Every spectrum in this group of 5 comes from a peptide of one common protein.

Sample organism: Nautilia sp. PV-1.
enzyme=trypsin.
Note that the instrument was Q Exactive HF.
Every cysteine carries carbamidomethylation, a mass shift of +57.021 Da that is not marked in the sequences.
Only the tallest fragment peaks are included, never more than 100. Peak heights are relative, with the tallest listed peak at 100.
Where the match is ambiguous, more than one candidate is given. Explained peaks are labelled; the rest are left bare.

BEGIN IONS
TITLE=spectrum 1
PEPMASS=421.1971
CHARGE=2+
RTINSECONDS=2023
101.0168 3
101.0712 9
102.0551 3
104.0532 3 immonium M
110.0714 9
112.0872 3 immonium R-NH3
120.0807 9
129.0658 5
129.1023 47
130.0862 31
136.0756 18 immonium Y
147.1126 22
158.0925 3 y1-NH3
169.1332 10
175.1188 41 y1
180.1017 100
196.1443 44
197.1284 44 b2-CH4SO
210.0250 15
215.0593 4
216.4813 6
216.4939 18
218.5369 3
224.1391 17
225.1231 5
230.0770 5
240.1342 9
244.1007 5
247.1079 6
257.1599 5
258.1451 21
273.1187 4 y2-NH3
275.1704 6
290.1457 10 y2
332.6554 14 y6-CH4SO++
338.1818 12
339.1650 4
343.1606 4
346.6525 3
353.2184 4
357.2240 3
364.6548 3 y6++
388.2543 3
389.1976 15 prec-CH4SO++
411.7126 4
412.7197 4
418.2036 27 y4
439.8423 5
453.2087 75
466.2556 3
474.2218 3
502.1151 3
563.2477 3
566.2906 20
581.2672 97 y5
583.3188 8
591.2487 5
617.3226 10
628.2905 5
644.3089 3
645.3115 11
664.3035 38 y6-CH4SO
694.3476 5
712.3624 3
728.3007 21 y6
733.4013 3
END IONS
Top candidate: IM[Oxidation]YGADR
How sure: 99%
Other possibilities: none close

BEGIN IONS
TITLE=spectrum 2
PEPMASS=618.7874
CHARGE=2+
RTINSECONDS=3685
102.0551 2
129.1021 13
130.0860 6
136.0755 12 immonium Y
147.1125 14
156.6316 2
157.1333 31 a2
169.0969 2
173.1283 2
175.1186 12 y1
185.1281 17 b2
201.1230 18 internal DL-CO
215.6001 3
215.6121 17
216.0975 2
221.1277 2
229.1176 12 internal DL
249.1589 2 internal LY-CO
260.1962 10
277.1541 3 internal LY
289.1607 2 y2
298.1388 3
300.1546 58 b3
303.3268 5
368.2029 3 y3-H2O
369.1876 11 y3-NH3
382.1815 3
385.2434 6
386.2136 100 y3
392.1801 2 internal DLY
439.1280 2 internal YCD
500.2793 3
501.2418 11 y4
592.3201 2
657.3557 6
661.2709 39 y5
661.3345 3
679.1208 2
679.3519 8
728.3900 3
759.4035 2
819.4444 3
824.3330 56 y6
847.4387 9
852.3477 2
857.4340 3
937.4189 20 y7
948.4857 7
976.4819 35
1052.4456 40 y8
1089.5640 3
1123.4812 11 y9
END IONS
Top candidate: LADLYCDPNR
How sure: 99%
Other possibilities: none close

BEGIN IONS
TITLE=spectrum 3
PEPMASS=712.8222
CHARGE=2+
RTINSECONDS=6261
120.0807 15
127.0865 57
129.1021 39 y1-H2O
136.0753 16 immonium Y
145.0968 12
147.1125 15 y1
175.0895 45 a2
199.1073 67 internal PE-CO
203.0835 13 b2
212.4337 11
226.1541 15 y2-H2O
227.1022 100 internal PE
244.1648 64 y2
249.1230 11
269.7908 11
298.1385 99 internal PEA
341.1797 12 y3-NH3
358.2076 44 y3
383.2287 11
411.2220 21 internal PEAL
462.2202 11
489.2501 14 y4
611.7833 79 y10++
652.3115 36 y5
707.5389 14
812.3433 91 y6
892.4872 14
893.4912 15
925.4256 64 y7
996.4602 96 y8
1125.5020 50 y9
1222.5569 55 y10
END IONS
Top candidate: AMPEALCYMNPK
How sure: 99%
Other possibilities: none close

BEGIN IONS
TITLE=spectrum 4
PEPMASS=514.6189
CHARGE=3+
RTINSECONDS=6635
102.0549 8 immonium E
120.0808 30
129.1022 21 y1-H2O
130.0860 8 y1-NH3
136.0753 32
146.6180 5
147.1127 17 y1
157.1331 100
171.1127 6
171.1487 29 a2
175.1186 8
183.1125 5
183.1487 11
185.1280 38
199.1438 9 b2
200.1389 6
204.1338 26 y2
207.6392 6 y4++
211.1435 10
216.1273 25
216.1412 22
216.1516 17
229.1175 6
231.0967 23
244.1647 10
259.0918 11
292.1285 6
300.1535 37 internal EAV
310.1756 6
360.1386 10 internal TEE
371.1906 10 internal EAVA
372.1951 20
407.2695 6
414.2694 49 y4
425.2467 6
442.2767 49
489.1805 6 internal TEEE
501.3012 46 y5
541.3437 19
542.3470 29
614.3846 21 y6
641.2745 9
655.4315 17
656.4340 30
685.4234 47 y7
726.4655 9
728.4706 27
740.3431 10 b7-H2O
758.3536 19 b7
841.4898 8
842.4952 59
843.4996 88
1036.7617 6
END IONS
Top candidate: VVTEEEAVALSPIGK
How sure: 99%
Other possibilities: none close

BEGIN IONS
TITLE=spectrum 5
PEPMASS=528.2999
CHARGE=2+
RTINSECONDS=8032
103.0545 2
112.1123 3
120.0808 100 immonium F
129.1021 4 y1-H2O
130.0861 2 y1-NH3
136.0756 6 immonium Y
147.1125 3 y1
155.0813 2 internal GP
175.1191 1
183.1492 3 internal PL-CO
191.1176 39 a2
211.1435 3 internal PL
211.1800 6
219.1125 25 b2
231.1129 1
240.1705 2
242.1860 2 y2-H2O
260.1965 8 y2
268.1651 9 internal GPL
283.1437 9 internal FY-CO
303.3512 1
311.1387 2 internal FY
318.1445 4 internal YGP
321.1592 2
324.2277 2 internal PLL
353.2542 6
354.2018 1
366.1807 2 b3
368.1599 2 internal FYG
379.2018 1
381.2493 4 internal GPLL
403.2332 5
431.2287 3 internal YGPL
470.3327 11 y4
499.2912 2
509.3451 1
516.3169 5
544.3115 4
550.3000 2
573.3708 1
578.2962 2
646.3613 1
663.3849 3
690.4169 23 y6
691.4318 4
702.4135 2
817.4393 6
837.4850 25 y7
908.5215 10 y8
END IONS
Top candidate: FAFYGPLLK
How sure: 99%
Other possibilities: none close

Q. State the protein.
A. Periplasmic nitrate reductase (napA, B9L8L4, Nautilia profundicola).

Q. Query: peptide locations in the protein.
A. IMYGADR (91-97), VVTEEEAVALSPIGK (329-343), LADLYCDPNR (405-414), FAFYGPLLK (770-778), AMPEALCYMNPK (849-860).

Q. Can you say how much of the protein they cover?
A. Out of 937 residues, 53; that is 6%.